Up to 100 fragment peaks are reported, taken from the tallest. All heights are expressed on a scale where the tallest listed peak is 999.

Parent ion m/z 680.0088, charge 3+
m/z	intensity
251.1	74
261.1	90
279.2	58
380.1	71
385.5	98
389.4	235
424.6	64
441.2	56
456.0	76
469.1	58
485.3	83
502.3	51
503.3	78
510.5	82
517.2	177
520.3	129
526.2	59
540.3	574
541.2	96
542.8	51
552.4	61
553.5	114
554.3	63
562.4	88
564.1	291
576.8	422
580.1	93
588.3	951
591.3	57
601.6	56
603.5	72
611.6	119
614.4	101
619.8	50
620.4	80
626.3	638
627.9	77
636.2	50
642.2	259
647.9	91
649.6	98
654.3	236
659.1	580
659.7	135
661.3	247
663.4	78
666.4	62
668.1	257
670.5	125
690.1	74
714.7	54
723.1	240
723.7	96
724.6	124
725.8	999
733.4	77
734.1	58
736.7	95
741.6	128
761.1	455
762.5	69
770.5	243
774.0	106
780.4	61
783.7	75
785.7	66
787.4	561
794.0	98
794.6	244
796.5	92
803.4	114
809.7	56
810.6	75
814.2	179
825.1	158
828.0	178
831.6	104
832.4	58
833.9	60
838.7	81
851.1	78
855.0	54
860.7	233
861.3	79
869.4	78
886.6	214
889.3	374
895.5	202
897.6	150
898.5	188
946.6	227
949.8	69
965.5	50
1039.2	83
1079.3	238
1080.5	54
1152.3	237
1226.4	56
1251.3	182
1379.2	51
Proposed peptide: TFQNYT[+27.9949]QQLVQAAQAGNK (0.85)
Chemical formula: C88H136N26O30; Theoretical neutral mass: 2036.9916 Da; Mass error: +6.4 ppm; Matched intensity: 47%; Backbone bonds with an ion: 13 of 17; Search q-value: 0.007; Protein match: Lipoprotein, FMN-binding protein (lp_1070, F9UMN8); Residues: 157-174; Protein's organism: Lactiplantibacillus plantarum; Neutral mass: 2037.005 Da; Stretches of unproven order: T1-F2, N4-Y5, T6-Q7, A15-G16
Peak annotations: 261.1 y2+; 389.4 y4+; 517.2 y5+; 564.1 y11++; 576.8 b9++; 588.3 y6+; 626.3 b10++; 636.2 b5-H2O+; 642.2 y7-NH3+; 654.3 b5+; 659.1 y7+; 725.8 b12++; 761.1 b13++; 787.4 y8+; 831.6 y15++; 886.6 y9+ or y16-H2O++; 889.3 b16++; 895.5 y16++; 946.6 b17++; 1039.2 b8+; 1152.3 b9+

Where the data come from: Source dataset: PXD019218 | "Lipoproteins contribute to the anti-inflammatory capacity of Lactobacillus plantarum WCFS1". The sample was prepared from Lactiplantibacillus plantarum WCFS1. Sample details: strain: WCFS1; material: culture supernatant proteins; medium: chemically defined medium; extract: TCA precipitation, SDS-PAGE gel slices; genotype: lgt deletion mutant; fraction: gel slice 5. The peptides come from proteins digested with trypsin. Recorded with CID fragmentation (instrument: LTQ Orbitrap). Fragment tolerance: 0.5 m/z.